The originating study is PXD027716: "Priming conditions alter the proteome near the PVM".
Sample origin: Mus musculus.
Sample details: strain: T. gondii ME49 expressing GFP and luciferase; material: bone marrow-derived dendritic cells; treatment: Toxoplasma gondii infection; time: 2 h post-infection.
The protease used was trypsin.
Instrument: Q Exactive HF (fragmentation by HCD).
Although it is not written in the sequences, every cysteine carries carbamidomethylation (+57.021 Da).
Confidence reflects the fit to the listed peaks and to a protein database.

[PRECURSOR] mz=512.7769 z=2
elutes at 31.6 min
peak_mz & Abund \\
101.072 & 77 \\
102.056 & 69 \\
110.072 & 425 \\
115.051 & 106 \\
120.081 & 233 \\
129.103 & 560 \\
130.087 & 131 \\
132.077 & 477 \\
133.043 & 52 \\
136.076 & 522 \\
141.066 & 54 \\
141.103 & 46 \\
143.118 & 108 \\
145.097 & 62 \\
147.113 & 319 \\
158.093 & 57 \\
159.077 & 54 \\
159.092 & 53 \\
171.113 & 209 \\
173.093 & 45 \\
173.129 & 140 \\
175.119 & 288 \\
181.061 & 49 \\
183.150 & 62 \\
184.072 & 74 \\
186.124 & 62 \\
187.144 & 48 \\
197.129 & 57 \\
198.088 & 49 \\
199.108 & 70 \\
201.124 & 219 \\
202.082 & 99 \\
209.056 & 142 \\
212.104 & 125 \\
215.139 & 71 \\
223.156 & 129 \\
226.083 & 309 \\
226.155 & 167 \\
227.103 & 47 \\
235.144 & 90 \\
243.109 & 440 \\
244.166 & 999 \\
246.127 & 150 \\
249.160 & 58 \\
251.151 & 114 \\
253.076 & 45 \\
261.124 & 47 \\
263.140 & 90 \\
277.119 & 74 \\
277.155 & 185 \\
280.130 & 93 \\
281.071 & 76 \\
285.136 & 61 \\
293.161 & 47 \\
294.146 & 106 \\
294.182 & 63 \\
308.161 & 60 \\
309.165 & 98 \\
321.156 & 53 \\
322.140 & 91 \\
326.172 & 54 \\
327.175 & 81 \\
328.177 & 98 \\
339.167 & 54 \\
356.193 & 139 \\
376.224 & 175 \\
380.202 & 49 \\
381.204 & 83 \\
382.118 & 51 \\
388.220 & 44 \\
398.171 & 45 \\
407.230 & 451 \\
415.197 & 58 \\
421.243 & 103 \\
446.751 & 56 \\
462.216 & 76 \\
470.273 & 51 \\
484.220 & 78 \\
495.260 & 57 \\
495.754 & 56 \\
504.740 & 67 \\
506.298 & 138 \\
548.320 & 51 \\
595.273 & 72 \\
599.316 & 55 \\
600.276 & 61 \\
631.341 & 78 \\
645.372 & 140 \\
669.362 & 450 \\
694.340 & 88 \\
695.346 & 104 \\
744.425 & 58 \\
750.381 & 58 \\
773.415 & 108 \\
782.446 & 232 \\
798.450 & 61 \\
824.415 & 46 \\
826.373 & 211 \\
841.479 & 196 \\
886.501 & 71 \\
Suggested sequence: NQIYVYPK [firm, 99%]
Molecular formula: C49H73N11O13; Theoretical neutral mass: 1023.5389 Da; Precursor mass error: +0.3 ppm; Share of listed intensity explained: 39%; Bonds covered: 6 of 7; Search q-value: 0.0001; Organism: Mus musculus; Residues whose order the peaks leave open: N1-Q2
Fragment annotation: 101.072 -> Q immonium, 129.103 -> y1-18, 130.087 -> y1-17, 136.076 -> Y immonium, 147.113 -> y1, 226.083 -> b2-17, 226.155 -> y2-18, 243.109 -> b2, 244.166 -> y2, 339.167 -> b3-17, 356.193 -> b3, 376.224 -> int IYV, 407.230 -> y3, 506.298 -> y4, 669.362 -> y5, 782.446 -> y6